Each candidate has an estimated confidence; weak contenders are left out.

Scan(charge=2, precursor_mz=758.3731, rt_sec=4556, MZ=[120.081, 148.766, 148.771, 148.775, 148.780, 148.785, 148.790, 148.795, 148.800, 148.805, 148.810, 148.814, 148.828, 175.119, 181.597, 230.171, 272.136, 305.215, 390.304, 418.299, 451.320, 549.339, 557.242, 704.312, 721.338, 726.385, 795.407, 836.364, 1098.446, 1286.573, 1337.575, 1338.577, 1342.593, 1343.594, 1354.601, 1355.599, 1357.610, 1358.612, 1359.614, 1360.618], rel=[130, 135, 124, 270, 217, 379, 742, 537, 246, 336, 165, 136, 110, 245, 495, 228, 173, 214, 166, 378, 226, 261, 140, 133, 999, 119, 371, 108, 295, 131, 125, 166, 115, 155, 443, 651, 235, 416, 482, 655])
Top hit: (+304.21)-LMMDFNGNNR (99%)
Formula: C57[13C]7H103N17[15N]2O19S2
Monoisotopic mass: 1514.7295 Da
Precursor error: +1.4 ppm
Backbone bonds with an ion: 5 of 9
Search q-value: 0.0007
From protein: APOBEC1 complementation factor (A1cf, Q5YD48)
Taxon: Mus musculus
Precursor neutral mass: 1514.732 Da
Stretches of unproven order: F5-N9
Fragment matches: 721.338 (y6); 418.299 (b1); 795.407 (b4); 1098.446 (y9); 549.339 (b2); 175.119 (y1); 305.215 (whole tag); 272.136 (y2-NH3); 390.304 (a1); 557.242 (y5-NH3); 704.312 (y6-NH3); 120.081 (imm(F)); 836.364 (y7)

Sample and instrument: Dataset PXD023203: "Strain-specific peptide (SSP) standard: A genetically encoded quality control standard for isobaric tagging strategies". Taxon: Mus musculus. Sample details: material: liver; mixed channels: liver from 8 mouse strains (129S1/SvImJ, A/J, C57BL/6J, CAST/EiJ, NOD/ShiLtJ, NZO/HlLtJ, PWK/PhJ, WSB/EiJ). Protease: trypsin. How were the spectra acquired? On Orbitrap Eclipse, using HCD.